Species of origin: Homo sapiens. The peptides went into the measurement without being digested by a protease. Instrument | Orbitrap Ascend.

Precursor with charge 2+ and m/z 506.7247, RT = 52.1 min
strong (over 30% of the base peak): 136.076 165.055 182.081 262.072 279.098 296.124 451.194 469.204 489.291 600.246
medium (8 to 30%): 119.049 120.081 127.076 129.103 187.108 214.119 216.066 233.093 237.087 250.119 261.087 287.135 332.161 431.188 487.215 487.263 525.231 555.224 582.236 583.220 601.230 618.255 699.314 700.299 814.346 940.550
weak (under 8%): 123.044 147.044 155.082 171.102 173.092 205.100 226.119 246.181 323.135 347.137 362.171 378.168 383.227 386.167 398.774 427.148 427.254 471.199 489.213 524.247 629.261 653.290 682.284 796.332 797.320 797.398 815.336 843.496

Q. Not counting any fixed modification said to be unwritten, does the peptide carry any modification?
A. No.

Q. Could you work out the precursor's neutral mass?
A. 1011.435 Da, which is the difference m/z − 1.00728 multiplied by 2.

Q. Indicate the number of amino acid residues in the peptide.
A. Its length is 9 residues.

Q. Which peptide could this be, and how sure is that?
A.
1) EAANTMVNY 0.99

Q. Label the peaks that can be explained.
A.
- imm Y, 136.076
- y1, 182.081
- b5-H2O, 469.204
- y2, 296.124
- y2-NH3, 279.098
- b6-H2O, 600.246
- b6-NH3, 601.230
- b5, 487.215
- b7-NH3, 700.299
- b6, 618.255
- TMV internal, 332.161
- VN internal, 214.119
- b7-H2O, 699.314
- ANT internal, 287.135
- b8-NH3, 814.346
- y3-NH3, 378.168
- b4, 386.167
- a2, 173.092
- NTM internal, 347.137
Another precursor seems to contribute: DVFYPGTGR/2 at m/z 506.25, with b3 362.171, y5 487.263, b4 525.231, y7 797.398